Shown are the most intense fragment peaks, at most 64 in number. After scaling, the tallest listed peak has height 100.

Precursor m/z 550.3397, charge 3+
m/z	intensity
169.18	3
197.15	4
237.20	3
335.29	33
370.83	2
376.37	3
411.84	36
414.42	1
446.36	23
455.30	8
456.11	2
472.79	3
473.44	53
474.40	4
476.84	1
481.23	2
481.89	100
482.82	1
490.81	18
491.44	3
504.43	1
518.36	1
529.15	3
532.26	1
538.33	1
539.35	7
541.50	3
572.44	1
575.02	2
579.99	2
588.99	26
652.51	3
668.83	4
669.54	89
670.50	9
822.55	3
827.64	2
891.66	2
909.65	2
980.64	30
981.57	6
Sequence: [Acetyl]-PEPVK[TMT6plex]SAPVPK[TMT6plex]
Conf.: 0.99
Competing matches: n/a
Error: +0.4 ppm; Explained intensity: 93%; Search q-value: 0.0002; Source protein: Histone H2B type 1-M (H2BC14, Q99879); Position in protein: 2-12; Organism: Homo sapiens; Neutral mass: 1647.997 Da; Order taken from the database: P1-K5
Fragment ions:
237.20,y2(2+)
335.29,y4(2+)
370.83,y5(2+)
376.37,y1
411.84,b5(2+)
446.36,b6-H2O(2+)
455.30,b6(2+) or y2-H2O
473.44,y2
474.40,y2 M+1
481.89,b7-H2O(2+)
490.81,b7(2+)
539.35,b8(2+)
572.44,y3
579.99,b9-H2O(2+)
588.99,b9(2+)
652.51,y4-NH3
669.54,y4
670.50,y4 M+1
822.55,b5
827.64,y6
891.66,b6-H2O
909.65,b6
980.64,b7
981.57,b7 M+1

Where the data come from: Sample organism: Homo sapiens. Experimental condition: run type: fraction series; strain: Jurkat; material: cells; health: T-cell acute lymphoblastic leukemia cell line; time: 4 hours; tmt channels: vehicle (DMSO) x3, ALV1 1 µM, ALV2 1 µM; fraction: 20. The peptides result from digestion with trypsin. Precursors were fragmented using CID; instrument: Orbitrap Fusion Lumos. Expect fragment mass errors of up to 0.5 m/z.